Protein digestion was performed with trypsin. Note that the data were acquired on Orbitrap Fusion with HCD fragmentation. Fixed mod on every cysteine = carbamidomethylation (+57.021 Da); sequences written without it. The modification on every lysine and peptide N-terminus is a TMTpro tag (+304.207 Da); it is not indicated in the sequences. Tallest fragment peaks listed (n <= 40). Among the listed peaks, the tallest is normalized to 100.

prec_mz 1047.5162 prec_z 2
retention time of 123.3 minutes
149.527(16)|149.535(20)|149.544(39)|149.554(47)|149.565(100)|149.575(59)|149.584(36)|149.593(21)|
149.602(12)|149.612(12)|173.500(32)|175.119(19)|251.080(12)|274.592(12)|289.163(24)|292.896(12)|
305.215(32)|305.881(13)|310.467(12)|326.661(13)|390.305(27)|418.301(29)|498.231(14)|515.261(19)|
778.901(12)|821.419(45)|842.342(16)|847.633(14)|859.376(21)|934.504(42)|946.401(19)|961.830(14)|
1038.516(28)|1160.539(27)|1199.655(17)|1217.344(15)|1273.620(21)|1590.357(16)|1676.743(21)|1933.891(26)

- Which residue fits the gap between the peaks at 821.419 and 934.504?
  A difference of 113.085 is observed; it matches leucine or isoleucine (L/I), residue mass 113.084.

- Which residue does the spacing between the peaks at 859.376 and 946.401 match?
  Peak-to-peak difference 87.025; matches serine (S), residue mass 87.032.

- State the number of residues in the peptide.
  The peptide has 15 residues.

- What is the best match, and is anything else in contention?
  1. ICNEILTSPCSPENR [very high]

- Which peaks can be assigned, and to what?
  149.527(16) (n/a)|149.535(20) (n/a)|149.544(39) (n/a)|149.554(47) (n/a)|149.565(100) (n/a)|149.575(59) (n/a)|149.584(36) (n/a)|149.593(21) (n/a)|
149.602(12) (n/a)|149.612(12) (n/a)|173.500(32) (n/a)|175.119(19) (y1)|251.080(12) (n/a)|274.592(12) (n/a)|289.163(24) (y2)|292.896(12) (n/a)|
305.215(32) (intact tag)|305.881(13) (n/a)|310.467(12) (n/a)|326.661(13) (n/a)|390.305(27) (a1)|418.301(29) (b1)|498.231(14) (y4-17)|515.261(19) (y4)|
778.901(12) (n/a)|821.419(45) (b4)|842.342(16) (y7-17)|847.633(14) (n/a)|859.376(21) (y7)|934.504(42) (b5)|946.401(19) (y8)|961.830(14) (n/a)|
1038.516(28) (prec-18(2+))|1160.539(27) (y10)|1199.655(17) (n/a)|1217.344(15) (n/a)|1273.620(21) (y11)|1590.357(16) (n/a)|1676.743(21) (y14)|1933.891(26) (n/a)